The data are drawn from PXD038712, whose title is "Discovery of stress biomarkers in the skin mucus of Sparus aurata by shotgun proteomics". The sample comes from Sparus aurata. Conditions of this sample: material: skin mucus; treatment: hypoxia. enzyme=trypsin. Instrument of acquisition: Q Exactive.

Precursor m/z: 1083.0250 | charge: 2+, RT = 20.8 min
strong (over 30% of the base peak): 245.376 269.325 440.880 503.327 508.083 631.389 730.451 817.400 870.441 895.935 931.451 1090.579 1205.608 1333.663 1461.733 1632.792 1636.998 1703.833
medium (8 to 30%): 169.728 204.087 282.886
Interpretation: TTTASAGNQQDSSGEVQSLRK
Estimated probability: 0.99
Chemical formula: C85H145N29O37
Calculated mass: 2164.0356 Da
Precursor mass error: -0.1 ppm
Cleavages seen: 11 of 20
Protein: Coronin (coro1a, A0A671Y936)
Protein positions: 414-434
Protein's organism: Sparus aurata
Measured neutral mass: 2164.035 Da
Residues the ladder does not order: G7-N8, S12-E15, S18-K21
Peak annotations: 503.327 is y4 | 631.389 is y5 | 730.451 is y6 | 1090.579 is y10 | 1205.608 is y11 | 1333.663 is y12 | 1461.733 is y13 | 1632.792 is y15 | 1703.833 is y16 | 895.935 is y17²⁺ | 931.451 is y18²⁺